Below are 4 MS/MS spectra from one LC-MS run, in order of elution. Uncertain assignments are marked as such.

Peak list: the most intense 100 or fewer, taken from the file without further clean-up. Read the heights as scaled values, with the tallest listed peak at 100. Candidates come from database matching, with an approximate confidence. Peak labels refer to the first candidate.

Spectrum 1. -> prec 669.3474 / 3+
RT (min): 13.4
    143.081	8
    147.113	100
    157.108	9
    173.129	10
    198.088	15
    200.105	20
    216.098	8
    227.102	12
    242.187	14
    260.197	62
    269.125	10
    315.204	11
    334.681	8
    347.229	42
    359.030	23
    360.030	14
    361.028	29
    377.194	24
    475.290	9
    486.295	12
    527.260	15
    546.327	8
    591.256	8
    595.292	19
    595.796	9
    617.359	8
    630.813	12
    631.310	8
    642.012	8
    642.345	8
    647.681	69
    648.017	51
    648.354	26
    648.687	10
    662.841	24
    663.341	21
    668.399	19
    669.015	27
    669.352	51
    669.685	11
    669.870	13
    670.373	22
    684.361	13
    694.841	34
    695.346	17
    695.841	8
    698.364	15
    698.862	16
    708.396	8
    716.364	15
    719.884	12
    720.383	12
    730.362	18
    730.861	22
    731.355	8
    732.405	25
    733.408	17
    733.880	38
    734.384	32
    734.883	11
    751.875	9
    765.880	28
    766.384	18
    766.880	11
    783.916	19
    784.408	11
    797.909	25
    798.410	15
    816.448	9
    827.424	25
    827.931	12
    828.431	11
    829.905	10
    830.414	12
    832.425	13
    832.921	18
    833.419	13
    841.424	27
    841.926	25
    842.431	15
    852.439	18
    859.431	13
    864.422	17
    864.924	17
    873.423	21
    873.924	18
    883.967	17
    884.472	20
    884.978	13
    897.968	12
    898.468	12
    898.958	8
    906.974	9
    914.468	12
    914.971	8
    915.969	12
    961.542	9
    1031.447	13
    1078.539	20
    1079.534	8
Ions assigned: 147.113 [y1 +K], 260.197 [y2 +L], 347.229 [y3 +S], 475.290 [y4 +Q], 546.327 [y5 +A], 617.359 [y6 +A], 816.448 [y8 +AQ], 591.256 [b5], 595.292 [b11 2+], 630.813 [b12 2+ +A], 694.841 [b13 2+ +Q], 730.362 [b14 2+ +A], 765.880 [b15 2+ +A], 829.905 [b16 2+ +Q], 873.423 [b17 2+ +S], 242.187 [y2-H2O], 915.969 [y18-H2O 2+], 527.260 [b5-CH4SO], 864.422 [b17-H2O 2+], 647.681 [precursor-CH4SO 3+], 669.015 [precursor 3+], 595.796 [b11 2+ isotope], 631.310 [b12 2+ isotope], 648.017 [precursor-CH4SO 3+ isotope], 648.354 [precursor-CH4SO 3+ 2nd isotope], 648.687 [precursor-CH4SO 3+ 3rd isotope], 669.352 [precursor 3+ isotope], 669.685 [precursor 3+ 2nd isotope], 695.346 [b13 2+ isotope], 695.841 [b13 2+ 2nd isotope], 730.861 [b14 2+ isotope], 766.384 [b15 2+ isotope], 766.880 [b15 2+ 2nd isotope], 830.414 [b16 2+ isotope], 864.924 [b17-H2O 2+ isotope], 873.924 [b17 2+ isotope]
Best candidate: RM(ox)SAEAQRTAAAQAAQSLK with an M+1 precursor, probability 0.99
Calculated mass: 2004.0171 Da | Intensity explained: 46%

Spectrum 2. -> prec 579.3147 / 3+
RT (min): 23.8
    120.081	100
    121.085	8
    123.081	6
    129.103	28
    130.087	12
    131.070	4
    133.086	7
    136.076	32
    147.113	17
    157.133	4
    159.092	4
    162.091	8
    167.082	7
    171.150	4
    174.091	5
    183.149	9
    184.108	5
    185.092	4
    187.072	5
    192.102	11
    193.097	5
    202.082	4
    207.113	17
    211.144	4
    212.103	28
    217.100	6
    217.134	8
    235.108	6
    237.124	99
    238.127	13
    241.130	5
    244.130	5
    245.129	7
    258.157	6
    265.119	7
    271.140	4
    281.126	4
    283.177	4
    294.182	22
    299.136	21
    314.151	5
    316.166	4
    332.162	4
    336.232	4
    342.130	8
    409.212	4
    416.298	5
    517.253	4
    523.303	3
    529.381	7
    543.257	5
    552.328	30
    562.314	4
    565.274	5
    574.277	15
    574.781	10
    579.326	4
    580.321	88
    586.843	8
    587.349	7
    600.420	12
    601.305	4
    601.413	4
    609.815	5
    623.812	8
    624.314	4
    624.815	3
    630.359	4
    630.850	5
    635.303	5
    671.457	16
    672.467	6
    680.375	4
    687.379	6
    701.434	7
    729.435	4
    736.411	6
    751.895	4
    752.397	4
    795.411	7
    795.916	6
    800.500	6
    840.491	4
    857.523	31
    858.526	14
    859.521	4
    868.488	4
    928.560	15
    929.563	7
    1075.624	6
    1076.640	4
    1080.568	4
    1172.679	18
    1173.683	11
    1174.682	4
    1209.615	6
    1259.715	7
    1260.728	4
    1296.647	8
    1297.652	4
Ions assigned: 147.113 [y1 +K], 416.298 [y3 +RI], 529.381 [y4 +I], 600.420 [y5 +A], 671.457 [y6 +A], 336.232 [y6 2+], 800.500 [y7 +E], 857.523 [y8 +G], 928.560 [y9 +A], 1075.624 [y10 +F], 1172.679 [y11 +P], 586.843 [y11 2+], 1259.715 [y12 +S], 630.359 [y12 2+], 687.379 [y13 2+ +N], 265.119 [b2 +TY], 129.103 [y1-H2O], 130.087 [y1-NH3], 840.491 [y8-NH3], 237.124 [a2], 167.082 [internal-SP-H2O], 184.108 [internal-PN-CO], 185.092 [internal-SP], 187.072 [internal-GE], 202.082 [internal-NS], 212.103 [internal-PN], 217.134 [internal-PF-CO], 245.129 [internal-PF], 281.126 [internal-PNS-H2O], 299.136 [internal-PNS], 314.151 [internal-SPF-H2O], 316.166 [internal-PFA], 332.162 [internal-SPF], 543.257 [internal-PNSPF], 120.081 [imm(F)], 136.076 [imm(Y)], 121.085 [imm(F) isotope], 238.127 [a2 isotope], 587.349 [y11 2+ isotope], 672.467 [y6 isotope], 858.526 [y8 isotope], 859.521 [y8 2nd isotope], 929.563 [y9 isotope], 1173.683 [y11 isotope], 1174.682 [y11 2nd isotope], 1260.728 [y12 isotope]
Best candidate: TYPNSPFAGEAAIRIK with an M+1 precursor, probability 0.99
Calculated mass: 1733.9101 Da | Intensity explained: 60%

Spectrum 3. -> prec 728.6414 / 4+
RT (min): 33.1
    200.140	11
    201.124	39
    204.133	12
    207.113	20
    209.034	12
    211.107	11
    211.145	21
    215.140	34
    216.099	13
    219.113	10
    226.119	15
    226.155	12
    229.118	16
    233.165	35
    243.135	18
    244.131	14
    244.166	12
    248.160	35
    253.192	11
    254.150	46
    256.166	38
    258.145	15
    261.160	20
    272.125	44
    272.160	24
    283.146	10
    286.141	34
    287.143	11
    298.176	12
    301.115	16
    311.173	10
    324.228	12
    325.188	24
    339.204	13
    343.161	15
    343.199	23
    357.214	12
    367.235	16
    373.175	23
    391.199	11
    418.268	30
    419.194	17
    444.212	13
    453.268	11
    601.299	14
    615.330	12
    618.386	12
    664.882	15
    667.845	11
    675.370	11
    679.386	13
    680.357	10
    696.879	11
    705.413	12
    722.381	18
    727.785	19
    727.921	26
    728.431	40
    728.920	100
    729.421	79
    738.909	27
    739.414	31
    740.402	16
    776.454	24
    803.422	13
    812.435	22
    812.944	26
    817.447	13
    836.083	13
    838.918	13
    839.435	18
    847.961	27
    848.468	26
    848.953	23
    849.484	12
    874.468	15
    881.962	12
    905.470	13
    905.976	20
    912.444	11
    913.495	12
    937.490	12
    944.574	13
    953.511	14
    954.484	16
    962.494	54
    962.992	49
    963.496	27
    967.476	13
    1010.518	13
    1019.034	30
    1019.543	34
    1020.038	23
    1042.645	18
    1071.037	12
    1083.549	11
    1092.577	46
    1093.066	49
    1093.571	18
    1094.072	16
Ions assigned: 248.160 [y2 +TK], 418.268 [y4 +GI], 618.386 [y6 +TV], 705.413 [y7 +S], 776.454 [y8 +A], 913.495 [y9 +H], 738.909 [y15 2+], 812.435 [y16 2+ +F], 847.961 [y17 2+ +A], 905.470 [y18 2+ +D], 962.494 [y19 2+ +N], 1019.034 [y20 2+ +I], 1092.577 [y21 2+ +F], 256.166 [b3 +ALA], 343.199 [b4 +S], 874.468 [b9], 201.124 [y4-NH3 2+], 803.422 [y16-H2O 2+], 839.435 [y17-NH3 2+], 1010.518 [y20-NH3 2+], 1083.549 [y21-H2O 2+], 325.188 [b4-H2O], 254.150 [internal-LAS-H2O], 258.145 [internal-SLG], 272.125 [internal-GDV], 272.160 [internal-LAS], 286.141 [internal-LGD], 301.115 [internal-NDA], 343.161 [internal-IND], 373.175 [internal-SLGD], 419.194 [internal-GDVF], 287.143 [internal-LGD isotope], 739.414 [y15 2+ isotope], 812.944 [y16 2+ isotope], 848.468 [y17 2+ isotope], 905.976 [y18 2+ isotope], 962.992 [y19 2+ isotope], 963.496 [y19 2+ 2nd isotope], 1019.543 [y20 2+ isotope], 1020.038 [y20 2+ 2nd isotope]
Best candidate: ALASLGDVFINDAFGAAHRAHASTVGITK with an M+1 precursor, probability 0.99
Calculated mass: 2909.5148 Da | Intensity explained: 49%

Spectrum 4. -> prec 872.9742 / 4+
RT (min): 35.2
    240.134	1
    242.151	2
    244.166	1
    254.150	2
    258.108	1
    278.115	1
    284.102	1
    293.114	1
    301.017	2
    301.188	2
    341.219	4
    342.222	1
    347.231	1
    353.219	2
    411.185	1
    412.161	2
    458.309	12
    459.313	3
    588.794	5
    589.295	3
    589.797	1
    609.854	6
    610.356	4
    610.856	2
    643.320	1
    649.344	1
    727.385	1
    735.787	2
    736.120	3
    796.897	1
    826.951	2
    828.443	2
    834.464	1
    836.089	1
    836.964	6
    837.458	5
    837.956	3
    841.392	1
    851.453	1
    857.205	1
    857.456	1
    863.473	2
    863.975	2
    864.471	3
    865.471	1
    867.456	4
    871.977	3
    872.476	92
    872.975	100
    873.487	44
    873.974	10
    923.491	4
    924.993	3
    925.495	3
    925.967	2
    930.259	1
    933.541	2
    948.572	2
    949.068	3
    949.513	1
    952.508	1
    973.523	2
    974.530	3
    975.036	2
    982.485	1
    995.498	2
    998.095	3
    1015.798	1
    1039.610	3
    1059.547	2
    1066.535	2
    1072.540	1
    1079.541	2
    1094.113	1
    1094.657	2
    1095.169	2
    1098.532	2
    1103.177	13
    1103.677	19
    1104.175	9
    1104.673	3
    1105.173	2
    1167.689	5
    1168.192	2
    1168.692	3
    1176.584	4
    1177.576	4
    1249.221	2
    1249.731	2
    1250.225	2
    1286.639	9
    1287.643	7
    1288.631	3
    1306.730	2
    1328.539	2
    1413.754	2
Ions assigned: 244.166 [y2 +PK], 341.219 [y3 +P], 948.572 [y17 2+], 998.095 [y18 2+ +V], 1103.177 [y20 2+ +PL], 735.787 [y20 3+], 1167.689 [y21 2+ +E], 1249.221 [y22 2+ +Y], 1094.657 [y20-NH3 2+], 411.185 [b4-H2O], 412.161 [b4-NH3], 1176.584 [b21-H2O 2+], 342.222 [y3 isotope], 736.120 [y20 3+ isotope], 949.068 [y17 2+ isotope], 1103.677 [y20 2+ isotope], 1104.175 [y20 2+ 2nd isotope], 1104.673 [y20 2+ 3rd isotope], 1168.192 [y21 2+ isotope], 1168.692 [y21 2+ 2nd isotope], 1249.731 [y22 2+ isotope], 1250.225 [y22 2+ 2nd isotope]
Best candidate: ANWGGEFDNYEPLVTLAQARHLPLRALNPPK with an M+1 precursor, probability 0.45 / ANWGGEFDN(deam)YEPLVTLAQARHLPLRALNPPK, probability 0.10
Deamidation and a 13C precursor both add about 1 Da.

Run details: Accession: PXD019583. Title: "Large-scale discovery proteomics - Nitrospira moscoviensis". Taxonomy: Nitrospira moscoviensis. Conditions of this sample: strain: M-1; genome: NZ_CP011801.1; material: cells; medium: NOB mineral salts medium with nitrite; setting: membrane bioreactor, steady state; extract: membrane protein fraction (DDM solubilised). Cleaved with trypsin. Measurements were performed with Q Exactive as the instrument.